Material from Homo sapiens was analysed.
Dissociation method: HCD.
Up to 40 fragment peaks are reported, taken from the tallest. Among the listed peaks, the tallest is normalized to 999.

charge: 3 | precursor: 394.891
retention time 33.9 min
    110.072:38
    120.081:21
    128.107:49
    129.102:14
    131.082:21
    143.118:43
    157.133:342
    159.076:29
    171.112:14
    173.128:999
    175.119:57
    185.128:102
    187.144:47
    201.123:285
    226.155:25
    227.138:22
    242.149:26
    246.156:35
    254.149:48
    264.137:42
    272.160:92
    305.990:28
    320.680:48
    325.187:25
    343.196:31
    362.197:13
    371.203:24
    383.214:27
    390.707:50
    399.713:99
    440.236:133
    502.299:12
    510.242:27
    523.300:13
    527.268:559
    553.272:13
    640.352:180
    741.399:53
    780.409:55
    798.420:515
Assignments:
y1	175.12
y2	246.16
y3	383.21
y4	440.24
y5	527.27
y5^2	264.14
y6	640.35
y6^2	320.68
y7	741.40
y7^2	371.20
y8	798.42
y8^2	399.71
b2	201.12
b3	272.16
y5-17	510.24
y7-18^2	362.20
y8-18	780.41
y8-18^2	390.71
b3-18	254.15
a2	173.13
internal GT-28	131.08
internal IG-28	143.12
internal LA-28	157.13
internal GT	159.08
internal IG	171.11
internal LA	185.13
internal AIG	242.15
internal AIGT	343.20
imm(H)	110.07
Best match: SLAIGTISGHAR (confidence 99%)
Modified residues: none
Monoisotopic mass: 1181.6517 Da
Explained intensity: 94%
Bond coverage: 10 of 11
Protein's organism: Homo sapiens
Stretches of unproven order: S1-L2